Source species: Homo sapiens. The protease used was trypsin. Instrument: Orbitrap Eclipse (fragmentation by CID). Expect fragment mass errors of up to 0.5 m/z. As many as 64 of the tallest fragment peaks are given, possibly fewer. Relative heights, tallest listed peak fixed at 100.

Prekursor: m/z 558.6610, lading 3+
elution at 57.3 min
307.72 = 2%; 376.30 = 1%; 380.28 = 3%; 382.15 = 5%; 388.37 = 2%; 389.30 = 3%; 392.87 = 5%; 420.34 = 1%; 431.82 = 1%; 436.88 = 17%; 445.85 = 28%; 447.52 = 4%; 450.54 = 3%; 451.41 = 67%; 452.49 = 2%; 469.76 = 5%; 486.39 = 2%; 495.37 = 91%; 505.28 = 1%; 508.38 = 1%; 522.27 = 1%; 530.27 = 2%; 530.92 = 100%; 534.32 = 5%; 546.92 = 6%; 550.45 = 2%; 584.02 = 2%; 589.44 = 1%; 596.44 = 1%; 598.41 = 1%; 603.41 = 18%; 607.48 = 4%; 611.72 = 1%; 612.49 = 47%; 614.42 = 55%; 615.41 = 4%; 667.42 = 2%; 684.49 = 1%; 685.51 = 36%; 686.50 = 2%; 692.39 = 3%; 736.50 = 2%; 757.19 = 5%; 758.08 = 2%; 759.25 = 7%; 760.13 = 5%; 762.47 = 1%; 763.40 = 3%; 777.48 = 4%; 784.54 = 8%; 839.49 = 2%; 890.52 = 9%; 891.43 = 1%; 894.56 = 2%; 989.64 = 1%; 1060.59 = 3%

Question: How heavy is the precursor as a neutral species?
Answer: 1672.961 Da [(m/z − 1.00728) × 3].

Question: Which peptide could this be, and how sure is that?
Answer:
  (+304.21)-QTSAFVEGVK(+304.21): 0.95

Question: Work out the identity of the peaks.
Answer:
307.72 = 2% none; 376.30 = 1% none; 380.28 = 3% none; 382.15 = 5% none; 388.37 = 2% none; 389.30 = 3% none; 392.87 = 5% none; 420.34 = 1% none; 431.82 = 1% none; 436.88 = 17% none; 445.85 = 28% none; 447.52 = 4% none; 450.54 = 3% none; 451.41 = 67% y(1); 452.49 = 2% y(1) M+1; 469.76 = 5% b(6)^2+; 486.39 = 2% none; 495.37 = 91% none; 505.28 = 1% none; 508.38 = 1% none; 522.27 = 1% none; 530.27 = 2% none; 530.92 = 100% none; 534.32 = 5% none; 546.92 = 6% none; 550.45 = 2% y(2); 584.02 = 2% none; 589.44 = 1% none; 596.44 = 1% none; 598.41 = 1% none; 603.41 = 18% b(3)-H2O or b(9)-H2O^2+; 607.48 = 4% y(3); 611.72 = 1% none; 612.49 = 47% b(9)^2+; 614.42 = 55% none; 615.41 = 4% none; 667.42 = 2% none; 684.49 = 1% none; 685.51 = 36% none; 686.50 = 2% none; 692.39 = 3% b(4); 736.50 = 2% none; 757.19 = 5% none; 758.08 = 2% none; 759.25 = 7% none; 760.13 = 5% none; 762.47 = 1% none; 763.40 = 3% none; 777.48 = 4% none; 784.54 = 8% none; 839.49 = 2% b(5); 890.52 = 9% none; 891.43 = 1% none; 894.56 = 2% none; 989.64 = 1% none; 1060.59 = 3% none

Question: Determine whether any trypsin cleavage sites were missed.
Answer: There are none.

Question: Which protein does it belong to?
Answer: tRNA pseudouridine(38/39) synthase (PUS3, Q9BZE2), residues 398 to 407.